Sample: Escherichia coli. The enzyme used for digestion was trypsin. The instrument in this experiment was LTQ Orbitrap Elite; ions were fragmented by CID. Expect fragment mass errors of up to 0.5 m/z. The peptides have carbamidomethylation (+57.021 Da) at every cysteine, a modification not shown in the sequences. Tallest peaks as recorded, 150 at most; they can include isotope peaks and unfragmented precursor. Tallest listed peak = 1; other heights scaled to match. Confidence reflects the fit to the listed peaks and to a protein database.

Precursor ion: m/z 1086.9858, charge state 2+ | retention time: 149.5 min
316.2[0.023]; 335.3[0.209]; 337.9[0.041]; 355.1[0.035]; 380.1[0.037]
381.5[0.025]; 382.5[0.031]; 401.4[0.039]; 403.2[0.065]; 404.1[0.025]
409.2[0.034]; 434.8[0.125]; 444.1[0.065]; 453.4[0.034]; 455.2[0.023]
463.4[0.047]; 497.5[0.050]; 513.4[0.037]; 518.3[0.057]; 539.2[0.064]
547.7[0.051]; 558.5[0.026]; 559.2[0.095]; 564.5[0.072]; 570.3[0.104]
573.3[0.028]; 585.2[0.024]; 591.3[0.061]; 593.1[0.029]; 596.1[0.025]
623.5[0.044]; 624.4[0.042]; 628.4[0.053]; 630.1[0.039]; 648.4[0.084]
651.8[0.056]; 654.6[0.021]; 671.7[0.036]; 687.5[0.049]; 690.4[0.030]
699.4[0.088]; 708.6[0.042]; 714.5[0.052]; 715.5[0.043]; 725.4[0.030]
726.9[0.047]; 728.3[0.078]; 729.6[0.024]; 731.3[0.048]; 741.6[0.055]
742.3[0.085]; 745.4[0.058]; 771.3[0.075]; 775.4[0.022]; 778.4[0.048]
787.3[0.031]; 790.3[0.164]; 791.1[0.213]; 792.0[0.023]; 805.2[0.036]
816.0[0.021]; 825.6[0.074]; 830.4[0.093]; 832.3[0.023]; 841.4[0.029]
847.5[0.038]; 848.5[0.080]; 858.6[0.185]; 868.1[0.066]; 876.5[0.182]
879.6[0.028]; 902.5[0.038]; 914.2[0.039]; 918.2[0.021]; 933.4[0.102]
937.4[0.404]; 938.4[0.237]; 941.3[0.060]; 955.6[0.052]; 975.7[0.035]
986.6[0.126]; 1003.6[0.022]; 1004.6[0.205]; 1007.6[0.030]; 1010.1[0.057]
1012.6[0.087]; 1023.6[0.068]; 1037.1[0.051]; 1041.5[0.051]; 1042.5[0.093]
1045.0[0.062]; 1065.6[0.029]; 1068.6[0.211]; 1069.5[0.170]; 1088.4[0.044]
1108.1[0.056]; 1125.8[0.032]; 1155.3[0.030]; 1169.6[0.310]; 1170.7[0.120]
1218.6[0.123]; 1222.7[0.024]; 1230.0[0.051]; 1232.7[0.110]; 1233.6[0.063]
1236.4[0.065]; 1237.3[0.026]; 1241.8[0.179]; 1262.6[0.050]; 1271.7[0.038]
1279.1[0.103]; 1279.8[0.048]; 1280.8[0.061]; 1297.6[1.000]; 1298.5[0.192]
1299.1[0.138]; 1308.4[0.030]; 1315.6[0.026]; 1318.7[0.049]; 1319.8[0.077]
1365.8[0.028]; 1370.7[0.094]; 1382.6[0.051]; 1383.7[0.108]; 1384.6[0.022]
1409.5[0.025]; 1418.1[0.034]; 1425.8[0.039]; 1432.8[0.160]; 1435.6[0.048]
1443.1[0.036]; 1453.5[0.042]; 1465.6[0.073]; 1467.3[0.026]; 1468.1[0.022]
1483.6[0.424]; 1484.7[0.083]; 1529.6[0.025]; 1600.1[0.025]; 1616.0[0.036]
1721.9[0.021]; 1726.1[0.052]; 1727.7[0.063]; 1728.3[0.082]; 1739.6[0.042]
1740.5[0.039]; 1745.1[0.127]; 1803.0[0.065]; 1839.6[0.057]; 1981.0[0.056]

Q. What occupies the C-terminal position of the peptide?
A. Arginine, i.e. R.

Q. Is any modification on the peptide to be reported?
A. No modifications to list.

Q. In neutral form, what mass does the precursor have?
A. In daltons, 2171.957, from (m/z − 1.00728) × 2.

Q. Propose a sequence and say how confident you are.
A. DLSGADMWGATMFDQLVCR, probability 99%

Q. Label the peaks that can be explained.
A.
b3: 316.2
y2: 335.3
b6: 559.2
b7: 690.4
y12++: 742.3
y6: 790.3
a8: 848.5
b8-H2O: 858.6
b8: 876.5
b9: 933.4
y7: 937.4
y7 M+1: 938.4
b10-H2O: 986.6
b10: 1004.6
y8: 1068.6
y8 M+1: 1069.5
y9: 1169.6
y9 M+1: 1170.7
b12-H2O: 1218.6
y10-H2O: 1222.7
y11-H2O: 1279.8
y11: 1297.6
y11 M+1: 1298.5
b13: 1383.7
b13 M+1: 1384.6
y12: 1483.6
y12 M+1: 1484.7
b16-H2O: 1721.9
b18-H2O: 1981.0

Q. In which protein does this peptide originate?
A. Quinoprotein glucose dehydrogenase (gcd, P15877), residues 542 to 560.

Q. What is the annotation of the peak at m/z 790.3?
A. What appears at m/z 790.3 is y6, namely the last 6 residues (DQLVCR), charge 1+.